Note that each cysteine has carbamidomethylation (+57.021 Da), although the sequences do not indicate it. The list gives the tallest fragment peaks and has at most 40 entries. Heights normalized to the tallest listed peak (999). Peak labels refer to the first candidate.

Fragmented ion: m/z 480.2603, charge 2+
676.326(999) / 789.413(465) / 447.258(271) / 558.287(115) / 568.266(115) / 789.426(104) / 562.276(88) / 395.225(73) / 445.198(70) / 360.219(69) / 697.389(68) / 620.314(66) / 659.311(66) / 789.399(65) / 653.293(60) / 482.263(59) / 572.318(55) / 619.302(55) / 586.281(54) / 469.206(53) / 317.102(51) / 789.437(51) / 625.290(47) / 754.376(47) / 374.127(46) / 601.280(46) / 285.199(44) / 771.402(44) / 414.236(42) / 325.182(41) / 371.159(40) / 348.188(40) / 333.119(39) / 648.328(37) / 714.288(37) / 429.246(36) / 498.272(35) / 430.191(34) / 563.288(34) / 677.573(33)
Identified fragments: 676.326 y8; 789.413 y9; 447.258 y5; 562.276 y6; 360.219 y4; 659.311 y8-NH3; 619.302 y7; 771.402 y9-H2O; 429.246 y5-H2O
Sequences that fit:
1) AVLGGDSGVGK: 99%
Mods: none; Molecular formula: C40H70N12O15; Error: -2.4 ppm; Matched intensity: 55%; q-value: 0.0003; Taxon: Candidatus Lokiarchaeum; Neutral mass: 958.506 Da; Stretches of unproven order: A1-V2, G8-K11

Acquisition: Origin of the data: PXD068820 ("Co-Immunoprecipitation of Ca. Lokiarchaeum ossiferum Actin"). The sample originates from Candidatus Lokiarchaeum ossiferum. Sample conditions: material: formaldehyde-crosslinked cell lysate; treatment: IgG beads (control); extract: immunoprecipitation, on-bead digest. The digest was prepared with trypsin. Spectrometer: timsTOF HT.